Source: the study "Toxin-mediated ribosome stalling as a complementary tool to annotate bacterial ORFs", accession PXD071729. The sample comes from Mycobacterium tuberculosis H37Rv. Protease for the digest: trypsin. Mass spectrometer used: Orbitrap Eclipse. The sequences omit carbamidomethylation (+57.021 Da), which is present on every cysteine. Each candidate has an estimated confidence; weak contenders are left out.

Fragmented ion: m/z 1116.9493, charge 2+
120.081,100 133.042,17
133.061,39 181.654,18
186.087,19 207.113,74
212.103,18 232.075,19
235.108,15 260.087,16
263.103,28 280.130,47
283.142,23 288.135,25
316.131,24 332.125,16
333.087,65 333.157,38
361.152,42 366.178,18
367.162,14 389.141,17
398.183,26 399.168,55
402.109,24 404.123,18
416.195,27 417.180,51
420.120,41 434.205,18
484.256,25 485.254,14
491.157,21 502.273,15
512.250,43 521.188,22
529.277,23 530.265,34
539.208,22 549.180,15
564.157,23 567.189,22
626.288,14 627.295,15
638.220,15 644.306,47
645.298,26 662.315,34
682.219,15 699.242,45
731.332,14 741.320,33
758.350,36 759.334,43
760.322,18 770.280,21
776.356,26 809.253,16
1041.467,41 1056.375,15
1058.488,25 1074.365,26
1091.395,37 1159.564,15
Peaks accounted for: y1 +N (133.061) | y2 +F (280.130) | y3 +S (367.162) | y5 +GD (539.208) | y6 +C (699.242) | y7 +A (770.280) | y10 +GSC (1074.365) | b2 +QG (186.087) | b3 +F (333.157) | b4 +T (434.205) | b6 +ID (662.315) | b7 +N (776.356) | b10 +PNA (1058.488) | y2-NH3 (263.103) | y6-NH3 (682.219) | b3-NH3 (316.131) | b4-H2O (416.195) | b4-NH3 (417.180) | b5-H2O (529.277) | b5-NH3 (530.265) | b6-H2O (644.306) | b6-NH3 (645.298) | b7-H2O (758.350) | b7-NH3 (759.334) | b10-NH3 (1041.467) | internal SF-CO (207.113) | internal NP (212.103) | internal CA (232.075) | internal SF (235.108) | internal GDS (260.087) | internal PNA (283.142) | internal CGD (333.087) | internal ACGD (404.123) | internal CGDS (420.120) | Imm-F (120.081) | Imm-C(cam) (133.042)
Peptide call: QGFTIDNPNATGSCACGDSFN
Chance of being right: 99%
PTMs: only the fixed ones
Elemental formula: C90H133N27O36S2
Precursor mass error: -0.3 ppm
Share of listed intensity explained: 65%
Cleavages seen: 13 of 20
From protein: Protein Rv2204c (Rv2204c, P9WMN5)
Location: 98-118
Species: Mycobacterium tuberculosis
Neutral mass: 2231.884 Da
Residues the ladder does not order: Q1-G2, I5-D6, P8-A10, G12-C14, G17-D18